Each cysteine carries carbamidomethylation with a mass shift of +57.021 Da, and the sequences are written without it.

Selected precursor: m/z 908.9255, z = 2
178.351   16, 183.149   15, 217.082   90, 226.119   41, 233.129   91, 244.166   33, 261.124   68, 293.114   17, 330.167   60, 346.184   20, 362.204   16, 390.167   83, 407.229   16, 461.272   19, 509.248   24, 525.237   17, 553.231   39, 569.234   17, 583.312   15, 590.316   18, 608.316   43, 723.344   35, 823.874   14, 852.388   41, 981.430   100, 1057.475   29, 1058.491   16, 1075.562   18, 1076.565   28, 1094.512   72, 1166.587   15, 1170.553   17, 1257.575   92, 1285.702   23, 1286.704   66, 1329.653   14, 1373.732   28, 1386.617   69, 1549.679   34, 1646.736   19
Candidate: GIPYEYIEEDVYGNR
How sure: very high
Mods: none
Molecular formula: C82H117N19O28
Precursor neutral mass: 1815.836 Da
Residues whose order the peaks leave open: G1-I2, G13-R15
Marked peaks:
ion	m/z
y3	346.18
internal PYE	390.17
y4	509.25
internal PYEY	553.23
y5	608.32
b6	723.34
y13^2	823.87
y7	852.39
y8	981.43
b9	1094.51
y10	1257.58
y11	1386.62
y12	1549.68
y13	1646.74
Probably co-isolated: GTHDSAIGNFGIPQYGGSMAGTVVYPK (3+), giving y2 244.17, y3 407.23, b6 569.23, b11 1057.48, y12 1166.59, b12 1170.55, y13 1329.65

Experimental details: Sample organism: Arabidopsis thaliana. Sample details: material: whole seedlings; time: 11 days old. For digestion, trypsin was used. Fragment spectra were generated by HCD and measured on Orbitrap Fusion Lumos.